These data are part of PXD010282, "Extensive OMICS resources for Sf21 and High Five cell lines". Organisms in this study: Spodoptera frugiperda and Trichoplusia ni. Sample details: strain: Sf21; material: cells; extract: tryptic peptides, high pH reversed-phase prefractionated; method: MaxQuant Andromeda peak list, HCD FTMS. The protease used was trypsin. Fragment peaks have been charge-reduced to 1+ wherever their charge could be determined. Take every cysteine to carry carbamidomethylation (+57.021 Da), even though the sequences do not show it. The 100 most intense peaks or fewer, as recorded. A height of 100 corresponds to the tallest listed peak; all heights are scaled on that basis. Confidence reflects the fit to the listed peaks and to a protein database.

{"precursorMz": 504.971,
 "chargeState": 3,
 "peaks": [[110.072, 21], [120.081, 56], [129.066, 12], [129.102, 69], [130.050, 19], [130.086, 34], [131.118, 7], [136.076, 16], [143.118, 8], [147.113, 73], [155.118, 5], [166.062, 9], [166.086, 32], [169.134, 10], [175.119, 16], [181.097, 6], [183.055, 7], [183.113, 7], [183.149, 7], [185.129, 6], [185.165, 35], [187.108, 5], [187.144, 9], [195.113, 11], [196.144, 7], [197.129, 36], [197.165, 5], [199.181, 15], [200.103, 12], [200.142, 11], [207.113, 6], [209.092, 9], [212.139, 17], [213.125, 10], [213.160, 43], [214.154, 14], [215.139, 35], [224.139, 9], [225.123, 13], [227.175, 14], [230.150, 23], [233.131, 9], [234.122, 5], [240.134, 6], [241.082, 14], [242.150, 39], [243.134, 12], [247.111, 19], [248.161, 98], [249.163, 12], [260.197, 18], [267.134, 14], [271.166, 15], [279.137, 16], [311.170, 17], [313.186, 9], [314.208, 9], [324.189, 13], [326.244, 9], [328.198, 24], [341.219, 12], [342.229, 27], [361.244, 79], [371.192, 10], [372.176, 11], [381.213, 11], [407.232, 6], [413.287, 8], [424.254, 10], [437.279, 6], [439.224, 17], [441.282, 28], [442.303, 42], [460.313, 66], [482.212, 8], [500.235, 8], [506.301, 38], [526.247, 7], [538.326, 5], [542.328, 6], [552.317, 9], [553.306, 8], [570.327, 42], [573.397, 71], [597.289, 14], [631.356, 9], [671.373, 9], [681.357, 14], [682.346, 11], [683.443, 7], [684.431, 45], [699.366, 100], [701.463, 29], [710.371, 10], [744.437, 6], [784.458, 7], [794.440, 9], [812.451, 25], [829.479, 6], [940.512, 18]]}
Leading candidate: KAQLEELQIVLTK
Reliability: very strong, 99%
Calculated monoisotopic mass: 1511.8923 Da | Observed mass: 1511.891 Da
Fragment matches: y(1)-H2O+ = 129.102 | y(1)-NH3+ = 130.086 | y(1)+ = 147.113 | b(2)-NH3+ = 183.113 | internal IV-CO = 185.165 | internal LT-CO = 187.144 | internal LT-H2O = 197.129 | internal AQ = 200.103 | b(2)+ = 200.142 | b(4)-H2O++ = 212.139 | internal IV = 213.160 | internal QL-CO = 214.154 | internal LT = 215.139 | internal LE-H2O = 225.123 | y(2)-H2O+ = 230.150 | internal QL = 242.150 | internal LE = 243.134 | y(2)+ = 248.161 | y(2)+ M+1 = 249.163 | b(3)-NH3+ = 311.170 | internal AQL = 313.186 | internal VLT = 314.208 | internal IVL = 326.244 | b(3)+ = 328.198 | internal QIV = 341.219 | y(6)-H2O++ = 342.229 | y(3)+ = 361.244 | internal QLE = 371.192 | internal LEE = 372.176 | a(4)+ = 413.287 | b(4)-NH3+ = 424.254 | b(4)+ = 441.282 | y(4)-H2O+ = 442.303 | y(4)+ = 460.313 | internal QLEE = 500.235 | a(5)+ = 542.328 | b(5)-H2O+ = 552.317 | b(5)+ = 570.327 | y(5)+ = 573.397 | a(6)+ = 671.373 | b(6)-H2O+ = 681.357 | b(6)-NH3+ = 682.346 | y(6)-H2O+ = 683.443 | y(6)-NH3+ = 684.431 | b(6)+ = 699.366 | y(6)+ = 701.463 | a(7)+ = 784.458 | b(7)-H2O+ = 794.440 | b(7)+ = 812.451 | b(8)+ = 940.512